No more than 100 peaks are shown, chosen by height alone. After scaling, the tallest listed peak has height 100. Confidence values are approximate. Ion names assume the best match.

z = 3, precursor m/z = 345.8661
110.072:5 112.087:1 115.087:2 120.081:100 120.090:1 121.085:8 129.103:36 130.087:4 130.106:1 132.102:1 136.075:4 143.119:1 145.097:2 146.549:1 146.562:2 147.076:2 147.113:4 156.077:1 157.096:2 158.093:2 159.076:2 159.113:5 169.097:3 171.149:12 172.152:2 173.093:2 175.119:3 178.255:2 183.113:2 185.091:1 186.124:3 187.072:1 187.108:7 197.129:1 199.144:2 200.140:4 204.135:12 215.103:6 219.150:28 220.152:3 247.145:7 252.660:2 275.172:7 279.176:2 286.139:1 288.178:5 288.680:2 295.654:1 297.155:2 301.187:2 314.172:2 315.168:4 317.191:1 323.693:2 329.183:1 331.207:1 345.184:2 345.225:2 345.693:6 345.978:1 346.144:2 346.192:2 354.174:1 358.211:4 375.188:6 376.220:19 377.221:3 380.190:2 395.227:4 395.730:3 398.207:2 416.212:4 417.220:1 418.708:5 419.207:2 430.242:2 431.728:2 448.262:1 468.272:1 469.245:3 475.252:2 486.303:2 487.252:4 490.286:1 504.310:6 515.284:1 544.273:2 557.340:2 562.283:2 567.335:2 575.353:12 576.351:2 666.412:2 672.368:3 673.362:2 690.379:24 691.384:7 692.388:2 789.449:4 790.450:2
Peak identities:
y1: 147.113
y2: 204.135
y3: 275.172
y4: 376.220
y5: 504.310
y5(2+): 252.660
y6: 575.353
y6(2+): 288.178
y7: 690.379
y8: 789.449
y8(2+): 395.227
b2: 247.145
y1-18: 129.103
y1-17: 130.087
y2-18: 186.124
y2-17: 187.108
y4-18: 358.211
y5-18: 486.303
y6-18: 557.340
y6-18(2+): 279.176
y7-18: 672.368
a2: 219.150
internal TA-28: 145.097
internal DA-28: 159.076
internal VV-28: 171.149
internal TA: 173.093
internal DA: 187.072
internal VV: 199.144
internal AK: 200.140
internal VD: 215.103
internal VDA: 286.139
internal AKT: 301.187
internal VVD: 314.172
internal DAK: 315.168
internal DAKT: 416.212
imm(F): 120.081
imm(F)+i: 121.085
y1-18+i: 130.106
internal VV-28+i: 172.152
a2+i: 220.152
y6(2+)+i: 288.680
y4+i: 377.221
y8(2+)+i: 395.730
y6+i: 576.351
y7+i: 691.384
y7+2i: 692.388
y8+i: 790.450
Leading candidate: FVVDAKTAGK
Posterior probability: 99%
Molecular formula: C47H78N12O14 | Theoretical neutral mass: 1034.5760 Da | Mass error: +0.4 ppm | Intensity explained: 77% | Bonds covered: 8 of 9 | From protein: Filamin-B (FLNB, O75369) | Location: 1636-1645 | Measured neutral mass: 1034.576 Da

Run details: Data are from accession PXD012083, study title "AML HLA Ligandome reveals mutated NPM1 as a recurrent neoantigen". The sample was taken from Homo sapiens. Sample details: clinical group: acute myeloid leukemia; extract: HLA-bound peptides (immunoprecipitation). Enzyme field: none; sample not digested. Fragmented using HCD.